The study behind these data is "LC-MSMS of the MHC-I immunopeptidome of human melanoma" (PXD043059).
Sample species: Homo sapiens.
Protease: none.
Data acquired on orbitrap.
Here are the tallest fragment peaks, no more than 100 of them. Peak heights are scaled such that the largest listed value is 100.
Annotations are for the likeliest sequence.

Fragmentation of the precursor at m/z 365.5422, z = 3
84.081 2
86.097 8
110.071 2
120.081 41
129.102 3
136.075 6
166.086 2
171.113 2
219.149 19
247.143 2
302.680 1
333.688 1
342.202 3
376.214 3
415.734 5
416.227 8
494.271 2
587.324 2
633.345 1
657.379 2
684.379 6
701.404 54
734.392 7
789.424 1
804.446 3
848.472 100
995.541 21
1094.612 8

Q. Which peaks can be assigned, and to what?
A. 120.081: immonium F | 166.086: y1 | 219.149: a2 | 247.143: b2 | 376.214: y6^2 | 415.734: y7-18^2 | 416.227: y7-17^2 | 494.271: y4 | 633.345: y5-17 | 684.379: b6-18 | 734.392: y6-17 | 848.472: y7 | 995.541: y8 | 1094.612: precursor

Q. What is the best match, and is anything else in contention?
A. VFPTRTARF (prob. 0.99)